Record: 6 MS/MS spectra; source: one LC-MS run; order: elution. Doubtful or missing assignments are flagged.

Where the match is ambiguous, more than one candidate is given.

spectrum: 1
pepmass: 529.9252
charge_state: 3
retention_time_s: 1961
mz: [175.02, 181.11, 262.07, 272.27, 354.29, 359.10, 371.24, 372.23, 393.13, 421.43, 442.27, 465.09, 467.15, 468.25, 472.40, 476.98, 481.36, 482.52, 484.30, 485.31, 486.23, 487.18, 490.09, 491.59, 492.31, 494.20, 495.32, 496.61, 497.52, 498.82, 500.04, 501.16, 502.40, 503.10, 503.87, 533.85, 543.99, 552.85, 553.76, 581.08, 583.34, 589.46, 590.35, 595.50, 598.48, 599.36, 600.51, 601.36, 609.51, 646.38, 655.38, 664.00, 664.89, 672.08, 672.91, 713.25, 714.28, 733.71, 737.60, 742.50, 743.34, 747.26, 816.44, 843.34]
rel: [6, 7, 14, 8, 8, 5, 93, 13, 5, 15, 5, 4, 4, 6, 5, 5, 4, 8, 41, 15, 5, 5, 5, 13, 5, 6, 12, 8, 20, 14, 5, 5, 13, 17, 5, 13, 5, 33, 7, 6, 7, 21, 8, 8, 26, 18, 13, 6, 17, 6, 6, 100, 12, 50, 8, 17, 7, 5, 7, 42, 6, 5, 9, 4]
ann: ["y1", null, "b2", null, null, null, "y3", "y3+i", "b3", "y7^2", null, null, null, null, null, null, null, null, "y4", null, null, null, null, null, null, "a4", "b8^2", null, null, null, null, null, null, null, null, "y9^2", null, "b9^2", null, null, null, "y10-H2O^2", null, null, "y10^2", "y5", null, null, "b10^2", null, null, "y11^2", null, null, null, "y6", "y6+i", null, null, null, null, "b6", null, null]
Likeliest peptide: NM[Oxidation]MEPQKNDIPVR
Probability correct: 0.80
Competing matches: NMM[Oxidation]EPQKNDIPVR (0.20)

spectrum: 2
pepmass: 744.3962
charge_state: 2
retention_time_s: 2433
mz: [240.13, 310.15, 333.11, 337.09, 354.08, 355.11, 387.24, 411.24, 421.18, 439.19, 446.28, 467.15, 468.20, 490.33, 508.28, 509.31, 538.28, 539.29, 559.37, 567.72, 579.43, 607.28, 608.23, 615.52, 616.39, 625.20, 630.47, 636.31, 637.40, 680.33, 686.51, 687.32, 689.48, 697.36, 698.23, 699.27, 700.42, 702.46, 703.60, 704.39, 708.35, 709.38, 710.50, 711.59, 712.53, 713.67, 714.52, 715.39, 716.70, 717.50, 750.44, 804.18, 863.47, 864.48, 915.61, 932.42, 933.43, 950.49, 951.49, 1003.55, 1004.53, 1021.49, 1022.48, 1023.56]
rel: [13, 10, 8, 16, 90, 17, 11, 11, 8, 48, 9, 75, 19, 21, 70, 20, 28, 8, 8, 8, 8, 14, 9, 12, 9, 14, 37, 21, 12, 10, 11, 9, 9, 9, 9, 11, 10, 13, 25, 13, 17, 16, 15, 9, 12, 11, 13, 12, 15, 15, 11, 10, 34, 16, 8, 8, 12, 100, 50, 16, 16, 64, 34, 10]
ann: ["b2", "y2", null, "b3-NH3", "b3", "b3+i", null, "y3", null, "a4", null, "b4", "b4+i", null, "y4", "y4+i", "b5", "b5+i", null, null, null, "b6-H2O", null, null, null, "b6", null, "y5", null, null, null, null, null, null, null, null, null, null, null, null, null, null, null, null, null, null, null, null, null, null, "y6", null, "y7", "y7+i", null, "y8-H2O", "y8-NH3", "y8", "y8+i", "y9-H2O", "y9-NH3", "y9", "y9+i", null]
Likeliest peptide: [Gln->pyro-Glu]-QQNLASLNKPTYK
Probability correct: 0.99
Competing matches: -
PTMs: cyclisation to pyroglutamate on the N-terminus
Theoretical neutral mass: 1486.7780 Da
Bonds covered: 10 of 12
Residues the ladder does not order: Q1-Q2, Y12-K13

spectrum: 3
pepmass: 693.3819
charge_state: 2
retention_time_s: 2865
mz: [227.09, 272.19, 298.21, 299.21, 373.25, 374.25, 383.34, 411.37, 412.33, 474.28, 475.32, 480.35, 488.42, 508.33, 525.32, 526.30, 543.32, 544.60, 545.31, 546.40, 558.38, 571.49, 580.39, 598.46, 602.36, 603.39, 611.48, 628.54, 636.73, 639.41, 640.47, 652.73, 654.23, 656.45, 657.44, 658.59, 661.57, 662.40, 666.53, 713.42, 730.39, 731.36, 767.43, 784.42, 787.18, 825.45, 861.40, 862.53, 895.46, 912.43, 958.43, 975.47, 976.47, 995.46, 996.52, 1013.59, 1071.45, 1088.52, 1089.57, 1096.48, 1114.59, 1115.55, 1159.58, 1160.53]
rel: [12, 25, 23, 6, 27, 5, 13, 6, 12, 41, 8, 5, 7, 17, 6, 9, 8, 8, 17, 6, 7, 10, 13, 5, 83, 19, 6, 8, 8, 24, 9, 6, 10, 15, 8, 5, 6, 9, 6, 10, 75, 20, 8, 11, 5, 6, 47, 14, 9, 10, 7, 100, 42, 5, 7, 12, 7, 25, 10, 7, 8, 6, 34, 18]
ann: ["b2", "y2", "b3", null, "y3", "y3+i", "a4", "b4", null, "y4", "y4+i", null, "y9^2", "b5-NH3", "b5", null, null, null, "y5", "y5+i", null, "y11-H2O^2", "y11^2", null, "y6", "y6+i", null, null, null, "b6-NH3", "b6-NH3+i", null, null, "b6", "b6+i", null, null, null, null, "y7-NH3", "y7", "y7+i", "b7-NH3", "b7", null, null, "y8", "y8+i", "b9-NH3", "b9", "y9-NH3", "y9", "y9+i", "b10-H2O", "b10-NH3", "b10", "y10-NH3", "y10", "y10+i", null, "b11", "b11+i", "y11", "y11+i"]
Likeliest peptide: ILAINMQGATTPR
Probability correct: 0.99
Competing matches: -
PTMs: none
Theoretical neutral mass: 1384.7497 Da
Bonds covered: 10 of 12
Residues the ladder does not order: P12-R13

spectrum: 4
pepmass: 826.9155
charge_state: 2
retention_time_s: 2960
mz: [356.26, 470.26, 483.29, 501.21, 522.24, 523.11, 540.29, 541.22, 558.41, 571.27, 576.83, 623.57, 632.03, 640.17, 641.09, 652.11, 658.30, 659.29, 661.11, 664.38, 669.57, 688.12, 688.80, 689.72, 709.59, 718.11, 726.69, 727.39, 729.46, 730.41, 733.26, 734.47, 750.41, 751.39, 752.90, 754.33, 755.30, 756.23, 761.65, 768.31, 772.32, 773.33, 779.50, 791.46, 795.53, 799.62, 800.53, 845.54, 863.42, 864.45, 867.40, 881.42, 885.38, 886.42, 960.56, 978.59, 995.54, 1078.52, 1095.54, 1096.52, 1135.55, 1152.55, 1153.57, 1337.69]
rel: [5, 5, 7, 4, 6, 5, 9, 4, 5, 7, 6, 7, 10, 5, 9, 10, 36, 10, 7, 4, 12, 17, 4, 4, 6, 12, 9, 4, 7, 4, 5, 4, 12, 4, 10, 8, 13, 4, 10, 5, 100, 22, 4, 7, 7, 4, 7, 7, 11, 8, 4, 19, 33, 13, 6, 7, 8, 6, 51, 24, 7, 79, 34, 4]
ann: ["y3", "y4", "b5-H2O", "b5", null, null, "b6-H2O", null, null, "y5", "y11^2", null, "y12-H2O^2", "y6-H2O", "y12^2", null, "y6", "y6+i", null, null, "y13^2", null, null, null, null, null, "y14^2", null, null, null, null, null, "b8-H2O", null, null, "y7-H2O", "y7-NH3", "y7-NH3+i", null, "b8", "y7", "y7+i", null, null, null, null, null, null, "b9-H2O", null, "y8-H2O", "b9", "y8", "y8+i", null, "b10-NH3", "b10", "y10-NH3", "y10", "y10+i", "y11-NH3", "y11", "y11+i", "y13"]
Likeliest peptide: SLDGQGPLLNSTNSHL
Probability correct: 0.99
Competing matches: -
PTMs: none
Theoretical neutral mass: 1651.8166 Da
Bonds covered: 11 of 15
Residues the ladder does not order: S1-L2, P7-L8, S14-L16

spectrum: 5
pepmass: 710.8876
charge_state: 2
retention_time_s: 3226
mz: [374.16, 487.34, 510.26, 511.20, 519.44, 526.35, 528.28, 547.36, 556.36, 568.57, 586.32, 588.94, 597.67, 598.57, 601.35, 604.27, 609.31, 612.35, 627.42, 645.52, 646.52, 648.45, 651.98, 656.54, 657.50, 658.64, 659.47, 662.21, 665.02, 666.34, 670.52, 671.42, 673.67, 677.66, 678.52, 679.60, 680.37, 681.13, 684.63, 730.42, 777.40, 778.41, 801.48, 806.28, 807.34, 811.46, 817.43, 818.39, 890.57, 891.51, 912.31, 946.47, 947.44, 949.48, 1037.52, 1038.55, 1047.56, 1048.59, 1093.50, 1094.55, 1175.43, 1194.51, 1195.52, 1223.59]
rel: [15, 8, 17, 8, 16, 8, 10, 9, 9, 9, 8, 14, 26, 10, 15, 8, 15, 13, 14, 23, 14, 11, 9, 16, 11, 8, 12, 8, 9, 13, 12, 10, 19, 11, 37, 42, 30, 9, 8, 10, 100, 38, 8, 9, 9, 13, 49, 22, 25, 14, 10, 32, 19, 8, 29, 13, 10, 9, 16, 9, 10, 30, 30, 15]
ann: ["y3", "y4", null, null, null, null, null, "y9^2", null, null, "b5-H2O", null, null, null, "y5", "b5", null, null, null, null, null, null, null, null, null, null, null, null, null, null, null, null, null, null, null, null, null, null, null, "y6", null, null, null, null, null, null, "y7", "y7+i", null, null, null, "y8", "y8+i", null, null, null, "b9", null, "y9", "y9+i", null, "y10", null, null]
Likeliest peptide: LITFESENINLK
Probability correct: 0.99
Competing matches: -
PTMs: none
Theoretical neutral mass: 1419.7609 Da
Bonds covered: 8 of 11
Residues the ladder does not order: N10-K12

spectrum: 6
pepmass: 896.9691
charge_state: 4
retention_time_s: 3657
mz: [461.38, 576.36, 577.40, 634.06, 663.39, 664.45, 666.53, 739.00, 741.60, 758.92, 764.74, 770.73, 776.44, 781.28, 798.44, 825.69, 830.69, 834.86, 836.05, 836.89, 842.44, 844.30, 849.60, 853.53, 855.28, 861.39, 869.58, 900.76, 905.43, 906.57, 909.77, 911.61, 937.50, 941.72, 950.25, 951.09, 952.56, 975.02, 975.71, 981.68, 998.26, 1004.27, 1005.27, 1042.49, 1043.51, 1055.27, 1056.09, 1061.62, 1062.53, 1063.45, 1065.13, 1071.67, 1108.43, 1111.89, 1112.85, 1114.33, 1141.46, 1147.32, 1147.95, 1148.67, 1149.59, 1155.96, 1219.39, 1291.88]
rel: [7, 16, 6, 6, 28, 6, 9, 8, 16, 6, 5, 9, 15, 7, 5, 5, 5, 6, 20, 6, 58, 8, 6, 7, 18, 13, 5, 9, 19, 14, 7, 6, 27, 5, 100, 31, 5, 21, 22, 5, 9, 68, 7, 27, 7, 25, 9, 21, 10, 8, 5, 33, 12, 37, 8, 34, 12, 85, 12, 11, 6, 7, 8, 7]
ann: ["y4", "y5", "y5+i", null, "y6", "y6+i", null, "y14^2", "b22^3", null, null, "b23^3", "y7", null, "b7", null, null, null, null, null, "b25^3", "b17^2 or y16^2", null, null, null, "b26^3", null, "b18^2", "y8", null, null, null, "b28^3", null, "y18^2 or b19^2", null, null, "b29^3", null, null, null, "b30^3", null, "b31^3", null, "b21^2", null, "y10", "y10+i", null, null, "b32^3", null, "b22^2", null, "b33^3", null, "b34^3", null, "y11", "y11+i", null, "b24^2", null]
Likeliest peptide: SPYDVHVPVVGGHSGPTIVPLLSQSGVELSDSQVK
Probability correct: 0.99
Competing matches: -
PTMs: none
Theoretical neutral mass: 3583.8522 Da
Bonds covered: 16 of 34
Residues the ladder does not order: S1-V7, P8-I18, V19-L21

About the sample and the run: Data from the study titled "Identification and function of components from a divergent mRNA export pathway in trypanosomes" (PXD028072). Sample origin: Trypanosoma cruzi Dm28c. Experimental condition: strain: Dm28c; genotype: wild type. The digesting enzyme was trypsin. Spectra were acquired on LTQ Orbitrap XL ETD. Expect fragment mass errors of up to 0.5 m/z.